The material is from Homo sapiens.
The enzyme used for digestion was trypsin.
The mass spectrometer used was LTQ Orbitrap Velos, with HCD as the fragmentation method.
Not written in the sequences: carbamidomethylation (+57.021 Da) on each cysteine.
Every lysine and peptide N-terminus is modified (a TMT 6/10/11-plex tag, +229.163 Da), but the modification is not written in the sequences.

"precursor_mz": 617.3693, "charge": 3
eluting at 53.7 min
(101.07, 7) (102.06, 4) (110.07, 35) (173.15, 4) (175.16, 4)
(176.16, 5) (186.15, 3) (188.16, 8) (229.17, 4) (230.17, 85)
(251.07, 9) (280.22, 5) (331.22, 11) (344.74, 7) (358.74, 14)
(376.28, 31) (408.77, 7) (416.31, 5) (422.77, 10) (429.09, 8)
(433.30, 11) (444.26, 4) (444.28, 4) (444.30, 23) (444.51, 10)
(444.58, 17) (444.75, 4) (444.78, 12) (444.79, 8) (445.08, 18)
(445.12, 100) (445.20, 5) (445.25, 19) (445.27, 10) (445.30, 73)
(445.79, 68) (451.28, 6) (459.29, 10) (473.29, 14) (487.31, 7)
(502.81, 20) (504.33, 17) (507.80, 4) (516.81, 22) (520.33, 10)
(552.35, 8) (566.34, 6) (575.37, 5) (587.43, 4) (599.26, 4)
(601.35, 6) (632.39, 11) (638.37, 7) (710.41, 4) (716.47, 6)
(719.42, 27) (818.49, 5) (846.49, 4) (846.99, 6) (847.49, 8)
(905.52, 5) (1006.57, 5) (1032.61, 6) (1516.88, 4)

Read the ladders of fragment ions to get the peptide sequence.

Converting the precursor at m/z 617.3693 (3+) to neutral mass gives 1849.086 Da.

y series, C-terminal residue first, counted from water plus a proton (19.018):
y1 376.28: +357.26 = K(+229.16)
y2 504.33: +128.05 = Q
y3 575.37: +71.04 = A
y4 632.39: +57.02 = G
y5 719.42: +87.03 = S
y6 818.49: +99.07 = V
y7 905.52: +87.03 = S
y8 1006.57: +101.05 = T
Taking the last y ion from MH+ leaves 843.52 = a gap (residues unknown)

b series, N-terminal end first, starting from the mass of a proton (1.007):
b1 587.43: +586.42 = K(+229.16) with the terminal +229.16
b2 716.47: +129.04 = E
b 1032.61: +316.14 = possibly C(+57.02) + R

b 716.47 plus y 1006.57 differs from the neutral mass plus two protons by 128.06 = Q

The matching peptide is KEQTSVSGAQK; 1849.088 Da is its calculated mass.

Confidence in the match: 0.99
Marked peaks: 376.28 y1; 504.33 y2; 575.37 y3; 632.39 y4; 719.42 y5; 818.49 y6; 905.52 y7; 1006.57 y8; 587.43 b1; 716.47 b2; 358.74 b2^2; 422.77 b3^2; 473.29 b4^2; 1032.61 b5; 516.81 b5^2; 566.34 b6^2; 638.37 b8^2; 487.31 y2-NH3; 444.26 y7-H2O^2; 444.75 y7-NH3^2; 507.80 b5-H2O^2; 101.07 immonium Q; 102.06 immonium E; 230.17 cleaved tag